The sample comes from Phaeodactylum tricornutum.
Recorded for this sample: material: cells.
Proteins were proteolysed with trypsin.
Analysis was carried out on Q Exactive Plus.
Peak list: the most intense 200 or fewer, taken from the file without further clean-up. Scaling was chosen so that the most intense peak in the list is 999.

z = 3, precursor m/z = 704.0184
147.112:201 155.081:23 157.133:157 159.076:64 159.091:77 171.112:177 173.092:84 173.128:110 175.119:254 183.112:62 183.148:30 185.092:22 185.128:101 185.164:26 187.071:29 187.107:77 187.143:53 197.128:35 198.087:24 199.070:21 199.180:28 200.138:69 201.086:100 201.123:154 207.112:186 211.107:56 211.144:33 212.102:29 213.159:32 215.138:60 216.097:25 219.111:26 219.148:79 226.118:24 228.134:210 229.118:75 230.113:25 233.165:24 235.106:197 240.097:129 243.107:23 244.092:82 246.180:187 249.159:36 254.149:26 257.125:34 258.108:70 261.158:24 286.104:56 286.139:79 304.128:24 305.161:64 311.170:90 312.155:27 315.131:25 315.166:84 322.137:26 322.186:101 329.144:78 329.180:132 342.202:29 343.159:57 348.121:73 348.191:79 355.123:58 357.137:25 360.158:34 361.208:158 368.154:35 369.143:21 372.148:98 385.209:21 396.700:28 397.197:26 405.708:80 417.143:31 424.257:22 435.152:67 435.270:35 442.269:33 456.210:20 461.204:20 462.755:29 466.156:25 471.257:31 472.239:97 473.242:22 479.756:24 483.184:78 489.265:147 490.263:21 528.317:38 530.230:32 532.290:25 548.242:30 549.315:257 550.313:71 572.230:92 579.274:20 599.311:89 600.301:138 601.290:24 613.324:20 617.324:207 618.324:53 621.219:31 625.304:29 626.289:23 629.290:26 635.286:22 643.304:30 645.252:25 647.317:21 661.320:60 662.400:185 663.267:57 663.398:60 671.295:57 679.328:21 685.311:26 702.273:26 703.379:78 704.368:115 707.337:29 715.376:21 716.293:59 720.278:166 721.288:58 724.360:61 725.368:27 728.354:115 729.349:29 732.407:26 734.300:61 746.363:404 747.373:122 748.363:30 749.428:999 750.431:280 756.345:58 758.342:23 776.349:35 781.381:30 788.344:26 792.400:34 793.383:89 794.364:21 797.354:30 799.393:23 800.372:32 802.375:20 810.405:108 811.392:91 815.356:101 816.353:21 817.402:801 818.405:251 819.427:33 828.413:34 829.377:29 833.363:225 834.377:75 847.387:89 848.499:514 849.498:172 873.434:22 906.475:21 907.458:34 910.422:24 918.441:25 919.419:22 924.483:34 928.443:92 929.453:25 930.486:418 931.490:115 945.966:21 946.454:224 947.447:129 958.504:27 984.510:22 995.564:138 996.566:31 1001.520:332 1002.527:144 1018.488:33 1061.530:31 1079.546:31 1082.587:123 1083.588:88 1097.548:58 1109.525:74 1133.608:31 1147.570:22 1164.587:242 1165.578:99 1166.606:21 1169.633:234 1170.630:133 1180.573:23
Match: VADSTMDLLYALAEQQDVK
Confidence: 99%
PTMs: none; Chemical formula: C91H148N22O33S; Monoisotopic mass: 2109.0300 Da; Precursor error: +1.6 ppm; Matched intensity: 38%; Precursor neutral mass: 2109.033 Da; Residues the ladder does not order: V1-A2, S4-D7
Annotation: 817.402 -> y7, 930.486 -> y8, 746.363 -> y6, 1001.520 -> y9, 818.405 -> y7 isotope, 1164.587 -> y10, 833.363 -> b8, 946.454 -> b9, 617.324 -> y5, 147.112 -> y1, 246.180 -> y2, 171.112 -> b2, 720.278 -> b7, 361.208 -> y3, 489.265 -> y4, 1002.527 -> y9 isotope, 600.301 -> y5-17, 747.373 -> y6 isotope, 728.354 -> y6-18, 931.490 -> y8 isotope, 810.405 -> y14-17(2+), 815.356 -> b8-18, 372.148 -> internal-QQD, 472.239 -> y4-17, 928.443 -> b9-18, 599.311 -> y5-18, 348.191 -> internal-LYA, 286.139 -> b3, 329.144 -> internal-AEQ, 1109.525 -> b10, 348.121 -> internal-TMD, 435.152 -> internal-DSTM, 343.159 -> internal-QDV, 618.324 -> y5 isotope, 360.158 -> internal-MDL, 800.372 -> y7-17, 471.257 -> y4-18, 342.202 -> internal-DLL, 702.273 -> b7-18, 929.453 -> b9-18 isotope, 799.393 -> y7-18, 984.510 -> y9-17, 473.242 -> internal-MDLL, 1147.570 -> y10-17, 647.317 -> y17(3+), 385.209 -> internal-ALAE, 816.353 -> b8-18 isotope, 456.210 -> b5-18, 461.204 -> internal-TMDL